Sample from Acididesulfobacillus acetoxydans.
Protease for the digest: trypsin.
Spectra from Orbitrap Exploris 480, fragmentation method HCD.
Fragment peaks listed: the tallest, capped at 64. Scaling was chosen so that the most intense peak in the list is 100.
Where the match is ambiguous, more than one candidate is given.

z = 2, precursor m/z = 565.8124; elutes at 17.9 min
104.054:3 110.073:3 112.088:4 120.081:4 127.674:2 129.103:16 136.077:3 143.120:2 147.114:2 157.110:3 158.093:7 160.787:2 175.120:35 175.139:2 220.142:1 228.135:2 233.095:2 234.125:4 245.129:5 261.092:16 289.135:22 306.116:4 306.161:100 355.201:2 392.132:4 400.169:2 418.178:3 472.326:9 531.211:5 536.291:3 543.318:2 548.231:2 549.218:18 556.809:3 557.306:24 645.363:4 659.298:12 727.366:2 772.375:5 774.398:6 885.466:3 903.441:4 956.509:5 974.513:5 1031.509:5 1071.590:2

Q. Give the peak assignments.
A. 175.120 -> y1 +R, 472.326 -> y4 +LLA, 974.513 -> y9, 659.298 -> b6, 772.375 -> b7 +L, 885.466 -> b8 +L, 956.509 -> b9 +A, 157.110 -> y1-H2O, 158.093 -> y1-NH3, 556.809 -> p-H2O 2+, 104.054 -> M immonium, 112.088 -> R-NH3 immonium

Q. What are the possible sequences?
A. RQGMADLLAR (near certain)

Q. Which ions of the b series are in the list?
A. b6, b7, b8 and b9.

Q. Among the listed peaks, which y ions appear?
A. y1, y4 and y9.

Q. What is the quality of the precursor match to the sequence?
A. Taking 565.8086 as the calculated m/z, the error equals +6.7 ppm.

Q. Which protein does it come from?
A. ATP-dependent helicase/deoxyribonuclease subunit B (DEACI_2475, A0A8S0XBZ3), residues 116 to 125.